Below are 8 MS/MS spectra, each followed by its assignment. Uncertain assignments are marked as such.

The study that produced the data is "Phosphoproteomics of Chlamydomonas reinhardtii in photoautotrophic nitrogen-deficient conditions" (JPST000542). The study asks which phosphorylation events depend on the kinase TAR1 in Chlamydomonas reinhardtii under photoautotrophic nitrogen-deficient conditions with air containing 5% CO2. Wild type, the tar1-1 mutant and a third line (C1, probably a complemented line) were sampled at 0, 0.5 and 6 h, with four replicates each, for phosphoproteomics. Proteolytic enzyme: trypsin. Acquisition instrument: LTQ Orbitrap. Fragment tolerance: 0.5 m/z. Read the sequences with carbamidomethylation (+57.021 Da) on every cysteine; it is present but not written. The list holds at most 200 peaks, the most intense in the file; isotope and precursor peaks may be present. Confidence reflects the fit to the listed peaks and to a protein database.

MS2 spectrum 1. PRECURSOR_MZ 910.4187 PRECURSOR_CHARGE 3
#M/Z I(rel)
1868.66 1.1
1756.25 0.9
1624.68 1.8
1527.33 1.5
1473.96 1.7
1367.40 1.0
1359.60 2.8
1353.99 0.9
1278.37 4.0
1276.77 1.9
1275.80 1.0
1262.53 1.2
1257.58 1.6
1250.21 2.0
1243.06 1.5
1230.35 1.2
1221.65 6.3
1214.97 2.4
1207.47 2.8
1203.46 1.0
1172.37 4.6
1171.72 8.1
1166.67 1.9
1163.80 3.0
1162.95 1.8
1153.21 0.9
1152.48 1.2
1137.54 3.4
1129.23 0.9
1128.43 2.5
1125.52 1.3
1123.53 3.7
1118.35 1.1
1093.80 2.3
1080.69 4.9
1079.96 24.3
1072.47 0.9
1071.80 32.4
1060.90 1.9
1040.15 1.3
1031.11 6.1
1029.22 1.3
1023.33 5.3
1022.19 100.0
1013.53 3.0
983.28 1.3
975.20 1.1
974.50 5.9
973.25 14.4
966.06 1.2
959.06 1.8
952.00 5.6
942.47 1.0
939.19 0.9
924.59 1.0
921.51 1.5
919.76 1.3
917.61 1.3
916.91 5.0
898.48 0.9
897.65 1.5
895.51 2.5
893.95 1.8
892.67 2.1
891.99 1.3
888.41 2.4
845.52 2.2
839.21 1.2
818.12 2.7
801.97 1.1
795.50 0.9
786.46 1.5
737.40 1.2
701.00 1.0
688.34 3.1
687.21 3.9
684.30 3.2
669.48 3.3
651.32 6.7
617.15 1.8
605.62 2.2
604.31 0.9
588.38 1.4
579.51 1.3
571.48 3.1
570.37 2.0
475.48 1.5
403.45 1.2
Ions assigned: y5 (571.48) | y6 +L (684.30) | y21++ (1171.72) | b22++ (1128.43) | b24++ +AD (1221.65) | b25++ +L (1278.37) | b18-H3PO4++ (845.52) | b20-H3PO4++ (974.50) | b21-H3PO4++ (1031.11) | b21++ or b22-H3PO4++ (1079.96)
Peptide call: GSATAS(+79.97)VVPLGALS(+79.97)SQNSEELPADLR, unlikely; GSATAS(+79.97)VVPLGALSS(+79.97)QNSEELPADLR, unlikely; GSATAS(+79.97)VVPLGALSSQNS(+79.97)EELPADLR, unlikely; GSAT(+79.97)AS(+79.97)VVPLGALSSQNSEELPADLR, unlikely
Positional isomers that this scan does not fully resolve.

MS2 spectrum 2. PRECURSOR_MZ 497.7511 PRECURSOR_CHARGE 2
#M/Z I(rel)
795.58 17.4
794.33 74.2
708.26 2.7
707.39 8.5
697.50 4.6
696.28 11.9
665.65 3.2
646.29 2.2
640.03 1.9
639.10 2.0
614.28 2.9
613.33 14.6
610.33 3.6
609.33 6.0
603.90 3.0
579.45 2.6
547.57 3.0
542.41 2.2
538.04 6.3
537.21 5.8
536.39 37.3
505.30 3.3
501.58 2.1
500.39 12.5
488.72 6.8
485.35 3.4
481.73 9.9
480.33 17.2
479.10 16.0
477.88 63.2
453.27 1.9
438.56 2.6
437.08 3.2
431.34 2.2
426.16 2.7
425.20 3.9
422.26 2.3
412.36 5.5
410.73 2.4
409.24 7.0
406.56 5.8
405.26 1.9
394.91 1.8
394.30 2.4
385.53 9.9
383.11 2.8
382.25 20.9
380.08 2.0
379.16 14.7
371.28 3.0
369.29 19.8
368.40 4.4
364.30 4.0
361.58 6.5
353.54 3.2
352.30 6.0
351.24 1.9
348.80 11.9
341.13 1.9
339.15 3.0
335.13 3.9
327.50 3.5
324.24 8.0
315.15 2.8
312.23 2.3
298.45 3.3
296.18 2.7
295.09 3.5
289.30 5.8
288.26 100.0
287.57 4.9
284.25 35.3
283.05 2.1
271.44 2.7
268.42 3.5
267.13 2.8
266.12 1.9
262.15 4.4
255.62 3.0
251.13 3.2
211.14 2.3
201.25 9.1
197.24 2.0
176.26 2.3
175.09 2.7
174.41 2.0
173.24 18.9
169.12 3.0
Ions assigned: y2 +LR (288.26) | y4 +PD (500.39) | y5 +L (613.33) | y6 +T(+79.97) (794.33) | b2 +SI (201.25) | b3 +T(+79.97) (382.25) | b6 +LPD (707.39) | y6-H3PO4++ (348.80) | b3-H3PO4 (284.25) | b3-H2O (364.30) | b6-H3PO4 (609.33) | a2 (173.24) | b3 M+1 (383.11) | y4 M+1 (501.58) | y5 M+1 (614.28) | b6 M+1 (708.26)
Peptide call: SIT(+79.97)LPDLR, confident
Modified residues: phosphorylation on T3; Share of listed intensity explained: 43%; Residues the ladder does not order: S1-I2, P5-D6, L7-R8

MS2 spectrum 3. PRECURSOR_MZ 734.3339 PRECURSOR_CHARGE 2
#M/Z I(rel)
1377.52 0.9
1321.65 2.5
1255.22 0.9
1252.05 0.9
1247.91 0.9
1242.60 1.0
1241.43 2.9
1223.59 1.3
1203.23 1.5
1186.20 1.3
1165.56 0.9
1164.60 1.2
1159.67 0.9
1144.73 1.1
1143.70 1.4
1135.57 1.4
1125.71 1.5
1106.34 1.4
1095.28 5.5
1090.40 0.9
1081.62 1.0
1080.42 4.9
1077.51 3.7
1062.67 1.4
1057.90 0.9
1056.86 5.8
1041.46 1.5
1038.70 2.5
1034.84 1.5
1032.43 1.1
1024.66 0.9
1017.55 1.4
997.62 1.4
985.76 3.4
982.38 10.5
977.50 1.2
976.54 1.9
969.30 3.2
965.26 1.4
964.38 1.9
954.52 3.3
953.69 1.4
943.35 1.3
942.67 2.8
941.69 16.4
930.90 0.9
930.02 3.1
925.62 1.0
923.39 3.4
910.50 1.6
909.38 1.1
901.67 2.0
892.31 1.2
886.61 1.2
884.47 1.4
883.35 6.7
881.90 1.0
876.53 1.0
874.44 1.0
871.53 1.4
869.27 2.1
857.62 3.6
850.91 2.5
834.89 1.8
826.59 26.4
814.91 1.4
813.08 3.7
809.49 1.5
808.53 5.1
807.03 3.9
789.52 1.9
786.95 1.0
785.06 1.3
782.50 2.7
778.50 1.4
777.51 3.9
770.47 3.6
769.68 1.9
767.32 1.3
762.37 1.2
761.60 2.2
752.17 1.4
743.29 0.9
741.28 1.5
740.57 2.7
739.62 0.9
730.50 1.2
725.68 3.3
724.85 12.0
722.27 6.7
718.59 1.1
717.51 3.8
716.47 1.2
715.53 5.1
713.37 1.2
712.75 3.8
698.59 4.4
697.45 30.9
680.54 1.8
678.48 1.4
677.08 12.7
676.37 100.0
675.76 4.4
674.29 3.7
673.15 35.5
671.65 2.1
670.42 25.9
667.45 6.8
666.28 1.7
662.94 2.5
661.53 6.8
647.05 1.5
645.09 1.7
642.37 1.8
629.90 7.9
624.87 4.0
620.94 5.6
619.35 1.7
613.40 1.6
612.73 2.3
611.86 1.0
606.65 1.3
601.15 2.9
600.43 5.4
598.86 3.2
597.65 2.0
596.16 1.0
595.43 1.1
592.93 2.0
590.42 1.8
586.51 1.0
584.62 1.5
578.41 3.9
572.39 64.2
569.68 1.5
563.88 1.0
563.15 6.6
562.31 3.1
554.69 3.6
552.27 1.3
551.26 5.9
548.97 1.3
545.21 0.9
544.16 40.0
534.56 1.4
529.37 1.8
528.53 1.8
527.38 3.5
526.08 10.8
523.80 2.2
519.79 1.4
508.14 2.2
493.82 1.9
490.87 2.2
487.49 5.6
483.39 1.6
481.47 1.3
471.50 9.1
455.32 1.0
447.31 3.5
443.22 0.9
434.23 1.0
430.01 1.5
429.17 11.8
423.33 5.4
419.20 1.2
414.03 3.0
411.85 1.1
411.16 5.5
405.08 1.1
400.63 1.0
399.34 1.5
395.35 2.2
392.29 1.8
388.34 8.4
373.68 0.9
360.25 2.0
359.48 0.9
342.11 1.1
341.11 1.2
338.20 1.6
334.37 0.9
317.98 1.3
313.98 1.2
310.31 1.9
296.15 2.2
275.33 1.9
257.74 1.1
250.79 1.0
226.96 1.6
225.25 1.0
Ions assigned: y3 +LKK (388.34) | y4 +V (487.49) | y5 +L (600.43) | y6 +P (697.45) | y7 +E (826.59) | y8 +D (941.69) | y8++ (471.50) | y10++ +SD (572.39) | b9 (1080.42) | b11 +LK (1321.65) | y7-H2O (808.53) | y9-H2O (1038.70) | b4-H3PO4 (429.17) | b5-H3PO4 (544.16) | b6-H3PO4 (673.15) | b7-H3PO4 (770.47) | b8-H3PO4 (883.35) | b9-H3PO4 (982.38) | b4-H3PO4 M+1 (430.01) | b5-H3PO4 M+1 (545.21) | b6-H3PO4 M+1 (674.29) | y6 M+1 (698.59) | y7-H2O M+1 (809.49) | b8-H3PO4 M+1 (884.47) | y8 M+1 (942.67) | b9 M+1 (1081.62)
Peptide call: (+42.01)-S(+79.97)DSDDEPLVLKK, probable; (+42.01)-SDS(+79.97)DDEPLVLKK, unlikely
Positional isomers that this scan does not fully resolve.
Modified residues: acetylation on the N-terminus and phosphorylation on S1; Share of listed intensity explained: 38%; Residues the ladder does not order: S1-D2, S3-D4, L10-K11

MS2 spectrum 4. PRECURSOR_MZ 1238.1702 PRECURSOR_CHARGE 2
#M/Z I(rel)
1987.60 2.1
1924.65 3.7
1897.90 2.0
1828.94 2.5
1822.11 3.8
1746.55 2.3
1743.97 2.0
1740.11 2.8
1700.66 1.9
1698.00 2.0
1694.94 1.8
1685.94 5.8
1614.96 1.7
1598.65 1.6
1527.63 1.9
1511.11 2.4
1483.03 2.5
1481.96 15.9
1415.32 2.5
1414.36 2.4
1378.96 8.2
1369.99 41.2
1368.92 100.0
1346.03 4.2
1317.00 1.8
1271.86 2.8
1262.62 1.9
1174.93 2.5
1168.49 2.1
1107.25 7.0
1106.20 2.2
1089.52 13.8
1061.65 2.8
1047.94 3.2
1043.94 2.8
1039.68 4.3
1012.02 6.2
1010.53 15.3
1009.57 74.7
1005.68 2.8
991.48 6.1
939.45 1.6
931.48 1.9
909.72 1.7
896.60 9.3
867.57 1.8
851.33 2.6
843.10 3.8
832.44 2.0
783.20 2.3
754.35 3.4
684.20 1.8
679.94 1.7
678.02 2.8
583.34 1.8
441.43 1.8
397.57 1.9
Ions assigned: y8 (851.33) | y10 +PL (1061.65) | y11 +L (1174.93) | y12 +P (1271.86) | y13 +P (1368.92) | y14 +L (1481.96) | b8-H3PO4 (583.34) | b9-H3PO4 (684.20) | b10-H3PO4 (783.20) | b11-H3PO4 (896.60) | b12-H3PO4 (1009.57) | b12-H2O (1089.52) | b12-H3PO4 M+1 (1010.53) | y13 M+1 (1369.99) | y14 M+1 (1483.03)
Peptide call: AAS(+79.97)AGGGETVLLPPLPLPVQPLAAR, likely; AASAGGGET(+79.97)VLLPPLPLPVQPLAAR, unlikely
Positional isomers that this scan does not fully resolve.

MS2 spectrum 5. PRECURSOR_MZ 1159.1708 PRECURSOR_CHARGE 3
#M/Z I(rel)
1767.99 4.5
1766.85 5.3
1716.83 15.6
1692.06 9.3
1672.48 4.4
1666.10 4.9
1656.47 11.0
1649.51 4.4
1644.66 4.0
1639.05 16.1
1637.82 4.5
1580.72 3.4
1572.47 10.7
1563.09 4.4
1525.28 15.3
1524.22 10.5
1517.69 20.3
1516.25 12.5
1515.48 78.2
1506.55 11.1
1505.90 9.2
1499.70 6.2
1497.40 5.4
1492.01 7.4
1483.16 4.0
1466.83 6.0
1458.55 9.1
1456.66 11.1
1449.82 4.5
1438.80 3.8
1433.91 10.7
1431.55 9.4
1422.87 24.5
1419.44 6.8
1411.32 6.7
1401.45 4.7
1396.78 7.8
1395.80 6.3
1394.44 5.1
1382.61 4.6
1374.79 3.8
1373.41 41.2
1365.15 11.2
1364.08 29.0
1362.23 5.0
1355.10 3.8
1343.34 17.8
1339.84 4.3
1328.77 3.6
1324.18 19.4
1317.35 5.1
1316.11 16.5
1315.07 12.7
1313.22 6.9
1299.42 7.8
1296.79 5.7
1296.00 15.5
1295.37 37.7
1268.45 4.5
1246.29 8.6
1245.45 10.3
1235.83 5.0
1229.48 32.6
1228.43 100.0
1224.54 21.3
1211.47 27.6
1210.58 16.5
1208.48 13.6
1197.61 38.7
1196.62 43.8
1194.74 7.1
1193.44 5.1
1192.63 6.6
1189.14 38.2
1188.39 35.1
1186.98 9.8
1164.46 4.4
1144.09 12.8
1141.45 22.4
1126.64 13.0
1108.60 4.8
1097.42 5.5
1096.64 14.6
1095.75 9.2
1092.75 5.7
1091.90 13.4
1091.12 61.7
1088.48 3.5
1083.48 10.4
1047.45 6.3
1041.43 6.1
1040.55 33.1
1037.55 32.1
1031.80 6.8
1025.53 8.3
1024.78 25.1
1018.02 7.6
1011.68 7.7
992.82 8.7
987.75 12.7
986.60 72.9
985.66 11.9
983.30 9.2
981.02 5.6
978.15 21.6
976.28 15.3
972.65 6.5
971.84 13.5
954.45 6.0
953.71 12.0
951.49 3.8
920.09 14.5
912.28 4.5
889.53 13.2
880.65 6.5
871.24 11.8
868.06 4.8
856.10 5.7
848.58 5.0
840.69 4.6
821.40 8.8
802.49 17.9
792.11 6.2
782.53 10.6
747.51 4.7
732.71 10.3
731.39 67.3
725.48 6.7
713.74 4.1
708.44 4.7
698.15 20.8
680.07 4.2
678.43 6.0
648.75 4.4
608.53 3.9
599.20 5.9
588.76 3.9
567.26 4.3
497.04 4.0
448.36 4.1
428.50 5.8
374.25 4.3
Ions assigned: y4 (448.36) | y7 +PSV (731.39) | y8 +A (802.49) | y9 +S (889.53) | y10 +P (986.60) | y12 +AS(+79.97) (1224.54) | y13 +A (1295.37) | y18++ (920.09) | y20++ +QL (1040.55) | y23++ +QPA (1188.39) | y28++ (1431.55) | y30++ +PA (1515.48) | b12 (1228.43) | b14 +PA (1396.78) | b16 +QL (1637.82) | b17 +E (1766.85) | b21++ (1091.12) | b27++ (1373.41) | b31++ (1572.47) | b11-NH3 (1083.48) | b12-H2O (1210.58) | b12-NH3 (1211.47) | b24-H3PO4++ (1196.62) | b27-H3PO4++ (1324.18) | b27-H2O++ (1364.08) | b33-H2O++ (1656.47) | b24++ or b25-H3PO4++ (1245.45) | y10 M+1 (987.75) | b12 M+1 (1229.48) | b17 M+1 (1767.99)
Peptide call: DETTPAQGDNAQPAQLEEGEVAAS(+79.97)PSAPSVDDAK, confident
Modified residues: phosphorylation on S24; Share of listed intensity explained: 46%; Residues the ladder does not order: D1-T4, P5-A6, Q7-A11, P13-A14, Q15-L16, E18-V21, A23-S24, P28-V30, D32-K34

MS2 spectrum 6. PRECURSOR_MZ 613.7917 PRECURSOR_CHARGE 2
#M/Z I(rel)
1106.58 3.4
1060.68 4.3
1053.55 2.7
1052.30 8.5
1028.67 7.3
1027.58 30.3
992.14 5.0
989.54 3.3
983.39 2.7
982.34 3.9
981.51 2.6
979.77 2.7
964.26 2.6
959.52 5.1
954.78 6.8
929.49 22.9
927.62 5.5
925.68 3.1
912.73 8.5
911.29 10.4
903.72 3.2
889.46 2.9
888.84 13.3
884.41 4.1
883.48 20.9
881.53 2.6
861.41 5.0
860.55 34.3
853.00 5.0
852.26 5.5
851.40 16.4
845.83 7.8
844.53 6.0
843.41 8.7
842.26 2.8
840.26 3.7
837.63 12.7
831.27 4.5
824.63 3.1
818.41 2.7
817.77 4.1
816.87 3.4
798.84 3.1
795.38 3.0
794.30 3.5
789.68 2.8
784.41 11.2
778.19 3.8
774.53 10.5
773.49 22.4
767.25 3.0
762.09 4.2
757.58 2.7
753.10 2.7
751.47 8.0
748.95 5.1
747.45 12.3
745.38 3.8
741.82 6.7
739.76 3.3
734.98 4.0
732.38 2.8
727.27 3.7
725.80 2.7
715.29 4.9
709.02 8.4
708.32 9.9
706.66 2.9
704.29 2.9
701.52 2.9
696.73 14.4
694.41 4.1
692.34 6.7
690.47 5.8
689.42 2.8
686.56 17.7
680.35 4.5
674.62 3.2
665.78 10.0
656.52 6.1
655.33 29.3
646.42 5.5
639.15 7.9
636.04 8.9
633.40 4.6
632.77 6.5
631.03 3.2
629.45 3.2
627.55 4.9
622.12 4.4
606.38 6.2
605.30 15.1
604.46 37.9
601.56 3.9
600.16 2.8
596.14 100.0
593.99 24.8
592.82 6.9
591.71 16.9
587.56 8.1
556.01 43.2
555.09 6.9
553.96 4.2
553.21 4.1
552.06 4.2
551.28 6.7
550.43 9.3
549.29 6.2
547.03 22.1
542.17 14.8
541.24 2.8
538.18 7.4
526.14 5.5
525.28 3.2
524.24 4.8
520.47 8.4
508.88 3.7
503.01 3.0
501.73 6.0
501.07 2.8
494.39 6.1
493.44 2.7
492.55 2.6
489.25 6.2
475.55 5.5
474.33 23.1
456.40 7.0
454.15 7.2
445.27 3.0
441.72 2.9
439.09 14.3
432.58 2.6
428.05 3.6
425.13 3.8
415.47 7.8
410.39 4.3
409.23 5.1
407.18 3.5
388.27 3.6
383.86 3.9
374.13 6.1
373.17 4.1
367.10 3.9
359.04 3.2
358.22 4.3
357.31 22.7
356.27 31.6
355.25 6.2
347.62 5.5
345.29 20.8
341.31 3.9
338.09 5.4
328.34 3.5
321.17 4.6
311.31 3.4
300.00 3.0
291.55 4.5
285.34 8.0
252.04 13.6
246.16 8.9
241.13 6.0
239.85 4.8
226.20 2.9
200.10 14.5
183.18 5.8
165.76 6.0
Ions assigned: y2 +AR (246.16) | y3 +V (345.29) | y4 +E (474.33) | y6 +VL (686.56) | y7 +S (773.49) | y8 +S (860.55) | y9 +S(+79.97) (1027.58) | b2 +AQ (200.10) | b3 +S(+79.97) (367.10) | b4 +S (454.15) | b5 +S (541.24) | b9 (981.51) | y9-H3PO4 (929.49) | b2-NH3 (183.18) | b4-H3PO4 (356.27) | b5-NH3 (524.24) | b7-H3PO4 (655.33) | b8-H3PO4 (784.41) | b9-H3PO4 (883.48) | parent-H2O++ (604.46) | b7-H3PO4 M+1 (656.52) | y7 M+1 (774.53) | y8 M+1 (861.41) | b9-H3PO4 M+1 (884.41) | y9 M+1 (1028.67)
Peptide call: AQS(+79.97)SSVLEVAR, probable
Modified residues: phosphorylation on S3; Share of listed intensity explained: 29%; Residues the ladder does not order: A1-Q2, V6-L7, A10-R11

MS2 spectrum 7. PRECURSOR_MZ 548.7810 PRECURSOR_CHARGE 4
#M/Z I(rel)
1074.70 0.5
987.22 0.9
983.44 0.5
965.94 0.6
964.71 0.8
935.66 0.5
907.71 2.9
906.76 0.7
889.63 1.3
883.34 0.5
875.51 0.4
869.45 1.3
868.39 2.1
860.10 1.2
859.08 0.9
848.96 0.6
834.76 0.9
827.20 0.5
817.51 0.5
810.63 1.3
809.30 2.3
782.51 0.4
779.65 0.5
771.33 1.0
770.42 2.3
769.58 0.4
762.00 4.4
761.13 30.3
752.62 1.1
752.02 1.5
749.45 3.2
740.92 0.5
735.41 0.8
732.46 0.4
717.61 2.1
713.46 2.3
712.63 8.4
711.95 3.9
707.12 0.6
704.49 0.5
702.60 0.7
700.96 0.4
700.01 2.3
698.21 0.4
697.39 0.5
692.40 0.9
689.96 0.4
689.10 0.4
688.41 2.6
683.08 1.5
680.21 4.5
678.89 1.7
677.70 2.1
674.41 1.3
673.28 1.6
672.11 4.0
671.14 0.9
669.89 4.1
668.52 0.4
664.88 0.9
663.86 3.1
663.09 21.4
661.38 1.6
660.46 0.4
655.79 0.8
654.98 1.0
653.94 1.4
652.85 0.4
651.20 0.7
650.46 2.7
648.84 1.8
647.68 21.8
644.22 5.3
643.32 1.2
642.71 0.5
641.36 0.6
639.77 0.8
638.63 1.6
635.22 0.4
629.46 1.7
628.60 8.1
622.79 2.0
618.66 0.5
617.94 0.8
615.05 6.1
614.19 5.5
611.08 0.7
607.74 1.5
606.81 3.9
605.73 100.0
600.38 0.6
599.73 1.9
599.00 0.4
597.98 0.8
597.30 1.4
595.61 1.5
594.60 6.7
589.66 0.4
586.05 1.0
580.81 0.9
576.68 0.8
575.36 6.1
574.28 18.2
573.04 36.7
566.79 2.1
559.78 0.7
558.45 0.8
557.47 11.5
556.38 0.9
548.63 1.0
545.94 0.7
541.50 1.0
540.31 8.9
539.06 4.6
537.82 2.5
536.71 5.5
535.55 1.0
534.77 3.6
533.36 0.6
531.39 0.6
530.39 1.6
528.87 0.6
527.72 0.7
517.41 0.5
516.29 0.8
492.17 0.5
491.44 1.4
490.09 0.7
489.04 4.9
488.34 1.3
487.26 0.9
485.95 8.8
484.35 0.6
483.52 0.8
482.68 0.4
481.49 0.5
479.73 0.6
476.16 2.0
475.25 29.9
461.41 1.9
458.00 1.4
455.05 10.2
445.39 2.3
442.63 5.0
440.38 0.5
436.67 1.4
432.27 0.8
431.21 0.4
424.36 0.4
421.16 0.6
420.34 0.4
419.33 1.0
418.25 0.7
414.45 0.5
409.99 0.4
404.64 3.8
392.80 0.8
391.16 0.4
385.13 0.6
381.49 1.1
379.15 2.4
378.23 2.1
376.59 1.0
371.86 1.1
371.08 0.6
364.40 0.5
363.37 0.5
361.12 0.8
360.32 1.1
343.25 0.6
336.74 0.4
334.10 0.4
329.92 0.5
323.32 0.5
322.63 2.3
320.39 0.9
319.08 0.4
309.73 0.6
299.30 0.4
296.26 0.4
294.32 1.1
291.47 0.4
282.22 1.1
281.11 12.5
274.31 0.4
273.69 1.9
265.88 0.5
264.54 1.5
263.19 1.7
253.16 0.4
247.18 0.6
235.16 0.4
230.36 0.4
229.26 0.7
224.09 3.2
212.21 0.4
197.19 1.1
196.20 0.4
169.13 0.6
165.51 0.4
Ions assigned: y11++ (663.09) | y13++ +PV (761.13) | y16+++ +PPV (605.73) | b4 (379.15) | b9 (868.39) | y9-H3PO4++ (489.04) | y13-H3PO4++ (711.95) | y17-H3PO4+++ (628.60) | y18-H3PO4+++ (647.68) | b4-H3PO4 (281.11) | b5-H3PO4 (378.23) | b9-H3PO4 (770.42) | b12-H3PO4++ (594.60) | y5 or y10-H3PO4++ (557.47) | b6 or y15+++ (573.04) | y12++ or y19+++ (712.63) | b9-H3PO4 M+1 (771.33) | b9 M+1 (869.45)
Peptide call: GPGS(+79.97)PPVPVLHS(+79.97)PPRPLTVK, confident
Modified residues: phosphorylation on S4 and phosphorylation on S12; Share of listed intensity explained: 48%; Residues the ladder does not order: G1-S4, P5-V7, P8-V9, L10-K20

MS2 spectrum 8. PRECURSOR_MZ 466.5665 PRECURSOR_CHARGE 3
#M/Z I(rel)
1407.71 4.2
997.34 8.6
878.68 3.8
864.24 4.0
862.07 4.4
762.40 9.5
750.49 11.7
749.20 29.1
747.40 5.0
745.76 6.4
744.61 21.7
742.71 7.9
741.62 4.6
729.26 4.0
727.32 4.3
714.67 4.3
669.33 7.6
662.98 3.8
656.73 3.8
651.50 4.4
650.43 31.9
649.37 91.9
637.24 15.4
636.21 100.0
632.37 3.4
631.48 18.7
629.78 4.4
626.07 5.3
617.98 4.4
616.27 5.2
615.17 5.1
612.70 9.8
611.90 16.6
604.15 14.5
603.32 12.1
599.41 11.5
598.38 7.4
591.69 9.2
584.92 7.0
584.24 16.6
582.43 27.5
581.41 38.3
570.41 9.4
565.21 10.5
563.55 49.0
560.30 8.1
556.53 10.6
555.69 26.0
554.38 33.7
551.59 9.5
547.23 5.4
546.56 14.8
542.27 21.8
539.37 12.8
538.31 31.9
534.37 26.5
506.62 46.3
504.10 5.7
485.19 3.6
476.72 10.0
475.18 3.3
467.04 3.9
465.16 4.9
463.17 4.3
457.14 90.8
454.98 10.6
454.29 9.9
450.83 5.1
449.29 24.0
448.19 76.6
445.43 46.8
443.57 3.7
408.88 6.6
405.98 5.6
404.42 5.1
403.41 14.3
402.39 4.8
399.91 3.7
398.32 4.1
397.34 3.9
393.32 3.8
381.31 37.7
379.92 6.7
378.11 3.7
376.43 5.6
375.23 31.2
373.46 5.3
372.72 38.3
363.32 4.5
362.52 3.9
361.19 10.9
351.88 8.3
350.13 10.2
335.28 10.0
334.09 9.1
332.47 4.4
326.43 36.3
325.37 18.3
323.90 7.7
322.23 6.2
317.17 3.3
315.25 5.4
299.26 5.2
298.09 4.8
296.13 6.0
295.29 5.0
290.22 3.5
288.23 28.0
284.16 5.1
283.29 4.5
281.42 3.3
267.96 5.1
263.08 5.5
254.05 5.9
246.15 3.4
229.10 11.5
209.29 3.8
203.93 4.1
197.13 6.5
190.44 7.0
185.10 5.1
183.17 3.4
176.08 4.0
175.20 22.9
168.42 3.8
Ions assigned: y1 +R (175.20) | y2 +L (288.23) | y4 +M(+15.99)V (534.37) | y5 +D (649.37) | y5++ (325.37) | y6 +L (762.40) | y10++ (591.69) | b5 (565.21) | b6 +A (636.21) | b7++ +L (375.23) | b10++ +DM(+15.99)V (555.69) | y6-H2O++ (372.72) | b3-H3PO4 (299.26) | b6-H3PO4 (538.31) | b7-H3PO4++ (326.43) | b9-H3PO4++ (457.14) | b11-H3PO4++ (563.55) | b11-H2O++ (603.32) | b9++ or b10-H3PO4++ (506.62) | b6-H3PO4 M+1 (539.37) | b6 M+1 (637.24) | y5 M+1 (650.43)
Peptide call: KST(+79.97)PAALDM(+15.99)VLR, possible; KS(+79.97)TPAALDM(+15.99)VLR, possible
Positional isomers that this scan does not fully resolve.